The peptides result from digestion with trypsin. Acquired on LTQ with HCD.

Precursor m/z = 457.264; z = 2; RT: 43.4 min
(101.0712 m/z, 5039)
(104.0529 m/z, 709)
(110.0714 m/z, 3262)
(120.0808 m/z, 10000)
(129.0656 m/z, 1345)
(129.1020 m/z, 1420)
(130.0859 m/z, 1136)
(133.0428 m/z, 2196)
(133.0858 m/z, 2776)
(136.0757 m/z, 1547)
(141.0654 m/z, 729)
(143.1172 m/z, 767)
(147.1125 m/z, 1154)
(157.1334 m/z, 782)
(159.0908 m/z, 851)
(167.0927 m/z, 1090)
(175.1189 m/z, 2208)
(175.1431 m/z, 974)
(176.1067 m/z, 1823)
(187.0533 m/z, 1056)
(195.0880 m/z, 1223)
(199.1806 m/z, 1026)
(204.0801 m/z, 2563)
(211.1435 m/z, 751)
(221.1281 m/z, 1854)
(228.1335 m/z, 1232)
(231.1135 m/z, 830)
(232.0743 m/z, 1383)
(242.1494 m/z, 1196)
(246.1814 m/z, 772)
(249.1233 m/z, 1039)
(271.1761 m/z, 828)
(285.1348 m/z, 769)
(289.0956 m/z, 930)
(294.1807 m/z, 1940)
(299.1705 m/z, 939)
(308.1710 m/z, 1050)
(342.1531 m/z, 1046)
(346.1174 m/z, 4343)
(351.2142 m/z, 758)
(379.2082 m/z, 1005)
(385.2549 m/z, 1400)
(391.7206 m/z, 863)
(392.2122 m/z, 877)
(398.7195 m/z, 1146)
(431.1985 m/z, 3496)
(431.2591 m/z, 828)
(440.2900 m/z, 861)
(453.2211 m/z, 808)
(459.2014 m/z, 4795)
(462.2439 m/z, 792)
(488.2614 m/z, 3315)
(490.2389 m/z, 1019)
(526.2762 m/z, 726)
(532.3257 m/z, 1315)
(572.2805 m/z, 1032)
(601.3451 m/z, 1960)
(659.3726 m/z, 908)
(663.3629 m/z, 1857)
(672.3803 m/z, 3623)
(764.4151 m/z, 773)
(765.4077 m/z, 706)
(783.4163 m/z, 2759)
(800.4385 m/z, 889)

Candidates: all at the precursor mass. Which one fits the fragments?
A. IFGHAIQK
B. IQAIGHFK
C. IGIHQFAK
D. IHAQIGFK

B
How many b and y ions does each candidate match? 3 for A, 7 for B, 2 for C and 3 for D.

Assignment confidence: confident
Explained peaks:
y1 +K	147.11
y2 +F	294.18
y4 +GH	488.26
y5 +I	601.35
y6 +A	672.38
y7 +Q	800.44
b2 +IQ	242.15
y1-H2O	129.10
y1-NH3	130.09
y7-NH3	783.42
y7-NH3 2+	392.21
internal IGH	308.17
internal GHF	342.15
internal AIGH	379.21
Q immonium	101.07
H immonium	110.07
F immonium	120.08